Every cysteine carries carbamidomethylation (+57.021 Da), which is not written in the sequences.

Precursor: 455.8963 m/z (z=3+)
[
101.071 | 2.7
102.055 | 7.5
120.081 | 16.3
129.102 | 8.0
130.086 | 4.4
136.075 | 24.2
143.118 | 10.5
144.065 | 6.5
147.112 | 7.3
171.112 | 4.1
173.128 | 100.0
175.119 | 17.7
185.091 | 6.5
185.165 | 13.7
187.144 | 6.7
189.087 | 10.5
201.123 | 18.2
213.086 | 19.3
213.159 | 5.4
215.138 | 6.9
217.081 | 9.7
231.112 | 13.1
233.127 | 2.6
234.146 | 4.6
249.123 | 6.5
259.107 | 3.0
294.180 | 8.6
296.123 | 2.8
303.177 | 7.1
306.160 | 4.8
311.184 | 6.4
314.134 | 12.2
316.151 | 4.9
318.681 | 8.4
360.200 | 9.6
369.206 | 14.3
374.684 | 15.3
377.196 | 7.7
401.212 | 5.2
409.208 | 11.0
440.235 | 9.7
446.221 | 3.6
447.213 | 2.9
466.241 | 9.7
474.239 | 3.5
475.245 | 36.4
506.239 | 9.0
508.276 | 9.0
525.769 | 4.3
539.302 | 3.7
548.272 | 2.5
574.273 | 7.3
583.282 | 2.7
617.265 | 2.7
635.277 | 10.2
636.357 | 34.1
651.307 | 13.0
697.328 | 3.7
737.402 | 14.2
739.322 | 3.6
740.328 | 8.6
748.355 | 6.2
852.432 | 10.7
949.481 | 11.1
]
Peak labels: {"y1": 175.119, "y2": 303.177, "y3": 440.235, "y4": 539.302, "y5": 636.357, "y5++": 318.681, "y6": 737.402, "y6++": 369.206, "y7": 852.432, "y8": 949.481, "y8++": 475.245, "y9++": 525.769, "y10++": 583.282, "b2": 201.123, "b3": 316.151, "y6-H2O++": 360.200, "y8-H2O++": 466.241, "y10-H2O++": 574.273, "a2": 173.128, "PD-CO internal": 185.091, "DT-CO internal": 189.087, "PD internal": 213.086, "DT internal": 217.081, "DTP-H2O internal": 296.123, "DTP internal": 314.134, "Imm-Q": 101.071}
Proposed sequence: SLDTPDTPVHQR (99%)
Molecular formula: C57H92N18O21
Matched intensity: 57%
Observed mass: 1364.667 Da
Order taken from the database: S1-L2

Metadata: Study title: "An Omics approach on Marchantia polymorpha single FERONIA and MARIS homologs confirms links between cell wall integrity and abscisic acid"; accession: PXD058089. The sample analysed here came from Marchantia polymorpha. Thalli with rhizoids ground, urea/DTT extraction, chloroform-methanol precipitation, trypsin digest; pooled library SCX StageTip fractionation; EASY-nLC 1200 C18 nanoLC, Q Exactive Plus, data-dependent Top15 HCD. Conditions of this sample: run type: fraction series; material: thallus with rhizoids; pooled conditions: Tak-1, Tak-2, Mpfer-1, Mpmri-1; extract: strong cation exchange fractionation; fraction: SCX fraction 6. The enzyme used for digestion was trypsin. Fragment spectra were generated by HCD and measured on Q Exactive Plus.